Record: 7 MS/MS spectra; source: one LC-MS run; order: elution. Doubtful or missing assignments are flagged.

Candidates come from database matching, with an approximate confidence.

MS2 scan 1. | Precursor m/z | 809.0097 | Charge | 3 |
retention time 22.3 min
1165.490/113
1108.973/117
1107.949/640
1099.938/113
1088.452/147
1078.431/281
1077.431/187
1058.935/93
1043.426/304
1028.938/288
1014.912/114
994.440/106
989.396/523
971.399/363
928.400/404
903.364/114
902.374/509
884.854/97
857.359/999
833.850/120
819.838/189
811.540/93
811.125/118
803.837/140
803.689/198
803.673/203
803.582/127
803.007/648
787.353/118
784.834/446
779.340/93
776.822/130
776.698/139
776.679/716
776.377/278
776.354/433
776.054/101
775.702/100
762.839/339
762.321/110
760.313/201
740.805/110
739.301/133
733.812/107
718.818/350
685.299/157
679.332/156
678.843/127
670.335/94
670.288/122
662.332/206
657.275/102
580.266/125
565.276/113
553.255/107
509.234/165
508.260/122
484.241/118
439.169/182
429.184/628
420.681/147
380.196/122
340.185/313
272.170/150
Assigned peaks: y_2 +PR (272.17) | y_3 +S[Phospho] (439.17) | y_6 +PSH (760.31) | y_7 +P (857.36) | y_7^2+ (429.18) | y_8 +A (928.40) | y_12^2+ (670.29) | y_13^2+ +P (718.82) | y_14^2+ +S (762.32) | y_15^2+ +D (819.84) | y_18^2+ +SSE (971.40) | y_19^2+ +S (1014.91) | y_20^2+ +G (1043.43) | y_21^2+ +E (1107.95) | b_3 +PLE (340.19) | b_5 +GS (484.24) | b_8 +SSE (787.35) | b_9 +D (902.37) | b_10 +S (989.40) | b_21^2+ (1077.43) | y_5-98 (565.28) | y_6-98 (662.33) | y_7-98^2+ (380.20) | y_10-98^2+ (508.26) | y_20-98^2+ (994.44) | b_6-18 (553.26) | b_12-18 (1165.49) | prec-98^3+ (776.35) | prec-18^3+ (803.01) | int. PPEGQ (509.23) | int. PPEGQA (580.27)
Call: PLEGSSSEDSPPEGQAPPSHS[Phospho]PR
Reliability: probable, 90%
Lower-ranked matches: PLEGSSSEDSPPEGQAPPS[Phospho]HSPR (outside chance, 5%)
Same sequence; the site is what is uncertain.
Calculated mass: 2424.0231 Da
Precursor error: -6.5 ppm
Matched intensity: 61%
Protein: General transcription factor 3C polypeptide 1 (GTF3C1, Q12789)
Species: Homo sapiens

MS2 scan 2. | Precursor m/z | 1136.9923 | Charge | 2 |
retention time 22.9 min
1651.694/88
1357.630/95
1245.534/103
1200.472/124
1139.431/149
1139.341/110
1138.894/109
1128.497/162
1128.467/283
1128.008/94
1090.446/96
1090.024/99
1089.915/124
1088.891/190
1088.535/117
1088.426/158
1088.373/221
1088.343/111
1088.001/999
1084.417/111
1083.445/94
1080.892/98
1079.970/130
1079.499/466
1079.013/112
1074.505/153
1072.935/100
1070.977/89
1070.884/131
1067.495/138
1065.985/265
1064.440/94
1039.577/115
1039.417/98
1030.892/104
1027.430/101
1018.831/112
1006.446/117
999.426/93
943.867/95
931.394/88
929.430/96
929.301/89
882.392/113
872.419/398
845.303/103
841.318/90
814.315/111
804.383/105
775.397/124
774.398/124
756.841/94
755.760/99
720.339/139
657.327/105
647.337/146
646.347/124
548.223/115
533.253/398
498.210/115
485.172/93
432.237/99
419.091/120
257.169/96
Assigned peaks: y_4 (533.25) | y_5 +I (646.35) | y_6 +Q (774.40) | b_7 (872.42) | b_9 +TT (1074.51) | b_13^2+ (814.32) | b_16^2+ +IQE (999.43) | a_2 (257.17) | prec-98^2+ (1088.00) | prec-18^2+ (1128.01) | prec-17^2+ (1128.47) | y_6 13C (775.40)
Call: RQEIESETTS[Phospho]EEQIQEEK
Reliability: uncertain, 50%

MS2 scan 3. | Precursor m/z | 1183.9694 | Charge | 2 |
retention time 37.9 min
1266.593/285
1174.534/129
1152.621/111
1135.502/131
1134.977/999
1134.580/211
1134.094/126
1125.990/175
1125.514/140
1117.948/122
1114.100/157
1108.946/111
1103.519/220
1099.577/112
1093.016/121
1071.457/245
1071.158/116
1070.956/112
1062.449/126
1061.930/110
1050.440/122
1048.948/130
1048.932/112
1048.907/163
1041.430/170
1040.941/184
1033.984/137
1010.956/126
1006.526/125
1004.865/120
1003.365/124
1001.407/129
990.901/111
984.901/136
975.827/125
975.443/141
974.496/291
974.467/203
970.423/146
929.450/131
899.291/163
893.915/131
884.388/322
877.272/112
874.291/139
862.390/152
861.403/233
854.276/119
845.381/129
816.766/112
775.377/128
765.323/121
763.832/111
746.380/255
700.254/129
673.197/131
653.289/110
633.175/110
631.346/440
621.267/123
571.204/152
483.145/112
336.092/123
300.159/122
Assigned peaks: y_5 (631.35) | y_6 +D (746.38) | y_7 +D (861.40) | y_8 +I (974.50) | y_9 +E (1103.52) | y_10 +Y (1266.59) | y_17-98^2+ (1048.93) | b_9-98 (1003.37) | b_18-98^2+ (1061.93) | prec-98^2+ (1134.98)
Call: TAWSDEES[Phospho]DYEIDDRDVNK
Reliability: uncertain, 45%
Lower-ranked matches: TAWS[Phospho]DEESDYEIDDRDVNK (outside chance, 30%); T[Phospho]AWSDEESDYEIDDRDVNK (outside chance, 15%)
Same sequence; the site is what is uncertain.
Protein: La-related protein 1 (LARP1, Q6PKG0)
Species: Homo sapiens

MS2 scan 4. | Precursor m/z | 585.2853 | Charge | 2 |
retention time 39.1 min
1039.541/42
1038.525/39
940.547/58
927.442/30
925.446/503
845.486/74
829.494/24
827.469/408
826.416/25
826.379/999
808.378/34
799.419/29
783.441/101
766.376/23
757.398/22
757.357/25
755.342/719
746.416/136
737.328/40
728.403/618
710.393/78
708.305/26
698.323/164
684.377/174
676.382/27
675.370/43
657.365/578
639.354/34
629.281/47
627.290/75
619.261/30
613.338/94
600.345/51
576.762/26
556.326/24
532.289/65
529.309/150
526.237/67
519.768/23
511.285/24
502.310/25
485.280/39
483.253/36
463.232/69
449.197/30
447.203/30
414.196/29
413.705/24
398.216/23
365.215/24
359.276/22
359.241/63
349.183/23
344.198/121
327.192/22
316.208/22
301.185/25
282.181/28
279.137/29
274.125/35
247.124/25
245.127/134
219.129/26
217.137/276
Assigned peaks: y_3 +IAR (359.24) | y_4 +S[Phospho] (526.24) | y_5 +T (627.29) | y_6 +A (698.32) | y_7 +G (755.34) | y_8 +A (826.38) | y_9 +V (925.45) | y_9^2+ (463.23) | y_10 +L (1038.53) | y_10^2+ (519.77) | b_2 +ML (245.13) | b_3 +V (344.20) | y_5-98 (529.31) | y_6-98 (600.35) | y_7-98 (657.37) | y_7-18 (737.33) | y_8-98 (728.40) | y_8-18 (808.38) | y_9-98 (827.47) | y_10-98 (940.55) | a_2 (217.14) | a_3 (316.21)
Call: MLVAGATS[Phospho]IAR
Reliability: secure, 98%
Calculated mass: 1168.5675 Da
Precursor error: -9.8 ppm
Matched intensity: 75%
Protein: Vinculin (VCL, P18206)
Species: Homo sapiens
Specificity: one end was not made by the enzyme

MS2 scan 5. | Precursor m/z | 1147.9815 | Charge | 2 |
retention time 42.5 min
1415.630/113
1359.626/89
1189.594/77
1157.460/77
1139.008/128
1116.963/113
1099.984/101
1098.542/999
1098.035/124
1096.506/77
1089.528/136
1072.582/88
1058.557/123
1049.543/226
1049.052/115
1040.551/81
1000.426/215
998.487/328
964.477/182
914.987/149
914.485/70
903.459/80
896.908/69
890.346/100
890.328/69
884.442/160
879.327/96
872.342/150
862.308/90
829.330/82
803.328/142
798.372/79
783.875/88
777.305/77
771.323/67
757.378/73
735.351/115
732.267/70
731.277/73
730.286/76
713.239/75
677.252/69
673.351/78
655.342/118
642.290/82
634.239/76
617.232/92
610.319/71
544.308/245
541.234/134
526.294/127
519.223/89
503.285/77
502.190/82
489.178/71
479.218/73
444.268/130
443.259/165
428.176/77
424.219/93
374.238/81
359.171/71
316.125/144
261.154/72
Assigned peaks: y_3 +GGK (261.15) | y_4 +L (374.24) | y_5 +S[Phospho] (541.23) | y_6 +T (642.29) | y_7 +E (771.32) | y_9 +TQ (1000.43) | y_14 (1415.63) | b_5 (519.22) | b_6 +D (634.24) | b_8 +NM (879.33) | y_5-98 (443.26) | y_6-98 (544.31) | y_7-98 (673.35) | y_12-98 (1189.59) | b_3-18 (316.13) | b_5-17 (502.19) | b_7-18 (730.29) | b_8-17 (862.31)
Call: EFGANDNMGASSITQETS[Phospho]LGGK isolated at M+1
Reliability: probable, 85%
Calculated mass: 2292.9570 Da
Matched intensity: 26%
Protein: Polymeric immunoglobulin receptor (PIGR, P01833)
Species: Homo sapiens

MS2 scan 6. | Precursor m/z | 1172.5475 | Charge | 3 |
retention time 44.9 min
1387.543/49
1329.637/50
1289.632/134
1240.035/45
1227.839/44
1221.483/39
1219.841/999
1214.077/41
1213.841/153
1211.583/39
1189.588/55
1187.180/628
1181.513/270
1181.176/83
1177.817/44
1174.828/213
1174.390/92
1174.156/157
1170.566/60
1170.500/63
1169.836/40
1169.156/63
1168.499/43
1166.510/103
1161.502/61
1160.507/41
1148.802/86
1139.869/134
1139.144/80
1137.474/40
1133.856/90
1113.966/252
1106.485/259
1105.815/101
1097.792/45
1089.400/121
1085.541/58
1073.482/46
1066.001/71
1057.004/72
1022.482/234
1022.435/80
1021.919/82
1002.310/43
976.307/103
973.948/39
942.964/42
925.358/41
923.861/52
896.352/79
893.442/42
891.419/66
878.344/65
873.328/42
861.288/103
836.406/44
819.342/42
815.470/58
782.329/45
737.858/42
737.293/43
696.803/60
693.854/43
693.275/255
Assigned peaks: y_8 (861.29) | b_8 (893.44) | b_9 +E (1022.48) | b_12 +GPL (1289.63) | b_13^2+ +P (693.85) | b_18^2+ (942.96) | y_23-18^2+ (1160.51) | b_21-17^2+ (1057.00)
Call: VTPTEEHVEGPLPSPVTNGTSPAQLNGGS[Phospho]AC[Carbamidomethyl]SSR isolated at M+2
Reliability: outside chance, 10%
Lower-ranked matches: VTPTEEHVEGPLPSPVTNGTSPAQLNGGSAC[Carbamidomethyl]S[Phospho]SR isolated at M+2 (outside chance, 10%); VTPTEEHVEGPLPSPVTNGTSPAQLNGGSAC[Carbamidomethyl]SS[Phospho]R isolated at M+2 (outside chance, 10%); VTPTEEHVEGPLPSPVTNGT[Phospho]SPAQLN[Deamidated]GGSAC[Carbamidomethyl]SSR isolated at M+1 (outside chance, 5%)

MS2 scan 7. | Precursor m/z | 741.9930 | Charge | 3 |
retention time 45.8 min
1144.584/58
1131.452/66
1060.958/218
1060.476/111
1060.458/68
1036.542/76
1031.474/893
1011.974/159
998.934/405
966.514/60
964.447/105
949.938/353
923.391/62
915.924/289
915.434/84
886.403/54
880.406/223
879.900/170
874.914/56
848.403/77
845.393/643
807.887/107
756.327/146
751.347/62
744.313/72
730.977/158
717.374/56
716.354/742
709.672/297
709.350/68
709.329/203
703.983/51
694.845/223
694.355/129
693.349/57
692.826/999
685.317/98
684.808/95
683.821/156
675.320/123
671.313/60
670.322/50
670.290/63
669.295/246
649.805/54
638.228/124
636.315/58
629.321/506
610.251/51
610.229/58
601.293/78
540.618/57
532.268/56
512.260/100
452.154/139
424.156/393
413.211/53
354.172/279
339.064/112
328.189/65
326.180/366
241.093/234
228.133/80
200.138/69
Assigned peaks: y_11 (1131.45) | y_15^2+ (751.35) | y_16^2+ +L (807.89) | y_18^2+ +GS (879.90) | y_19^2+ +A (915.43) | y_20^2+ +S[Phospho] (998.93) | y_21^3+ +I (703.98) | b_2 +NI (228.13) | b_6 (610.23) | y_13-18^2+ (670.32) | y_20-98^2+ (949.94) | a_2 (200.14) | prec-98^3+ (709.33) | y_18^2+ 13C (880.41)
Call: NIS[Phospho]AGSLGSLLGHHHGQGAESD
Reliability: uncertain, 50%

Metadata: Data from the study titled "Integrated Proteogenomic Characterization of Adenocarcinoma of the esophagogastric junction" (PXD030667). The specimen is from Homo sapiens. Protease: trypsin. The peptides were measured on autoflex.